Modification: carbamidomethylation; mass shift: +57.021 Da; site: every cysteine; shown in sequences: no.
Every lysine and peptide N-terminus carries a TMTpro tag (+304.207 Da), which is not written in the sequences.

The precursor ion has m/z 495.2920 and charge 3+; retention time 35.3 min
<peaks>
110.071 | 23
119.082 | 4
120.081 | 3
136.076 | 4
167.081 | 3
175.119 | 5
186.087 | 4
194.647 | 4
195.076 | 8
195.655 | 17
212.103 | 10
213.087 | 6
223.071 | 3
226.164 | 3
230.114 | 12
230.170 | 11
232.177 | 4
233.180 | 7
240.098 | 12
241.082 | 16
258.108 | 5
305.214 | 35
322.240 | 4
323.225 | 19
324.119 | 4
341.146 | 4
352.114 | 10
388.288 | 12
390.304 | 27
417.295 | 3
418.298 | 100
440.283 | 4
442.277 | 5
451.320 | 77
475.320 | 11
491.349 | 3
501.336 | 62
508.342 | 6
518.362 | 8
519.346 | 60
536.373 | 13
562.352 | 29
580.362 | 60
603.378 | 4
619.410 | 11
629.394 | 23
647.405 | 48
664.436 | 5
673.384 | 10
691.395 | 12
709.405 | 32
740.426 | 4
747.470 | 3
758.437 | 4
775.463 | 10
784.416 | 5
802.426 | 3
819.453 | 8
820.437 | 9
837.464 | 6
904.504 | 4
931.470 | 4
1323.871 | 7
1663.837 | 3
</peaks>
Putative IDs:
- ITQQEEK - 0.99
Precursor error: +0.2 ppm
Intensity explained: 71%
Protein match: RB1-inducible coiled-coil protein 1 (Rb1cc1, D3ZHK4)
Order not shown by the fragments: none
Peak labels:
mz,ion
451.320,y1
226.164,y1++
580.362,y2
709.405,y3
837.464,y4
418.298,b1
519.346,b2
647.405,b3
775.463,b4
904.504,b5
562.352,y2-H2O
691.395,y3-H2O
819.453,y4-H2O
820.437,y4-NH3
501.336,b2-H2O
629.394,b3-H2O
758.437,b4-NH3
390.304,a1
491.349,a2
619.410,a3
747.470,a4
212.103,int TQ-H2O
230.114,int TQ
240.098,int QE-H2O
258.108,int QE
305.214,whole tag

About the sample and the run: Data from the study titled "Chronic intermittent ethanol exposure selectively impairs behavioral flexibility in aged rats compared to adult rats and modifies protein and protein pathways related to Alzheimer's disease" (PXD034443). The sample comes from Rattus norvegicus. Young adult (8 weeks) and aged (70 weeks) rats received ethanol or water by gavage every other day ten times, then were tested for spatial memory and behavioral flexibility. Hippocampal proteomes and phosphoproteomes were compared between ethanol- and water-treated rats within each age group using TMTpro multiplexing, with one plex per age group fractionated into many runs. Sample conditions: material: hippocampus; time: aged (70 weeks old at start); tmt mix: ethanol gavage and water gavage rats; fraction: 23. Digestion: trypsin. Measurements were performed with Q Exactive HF as the instrument.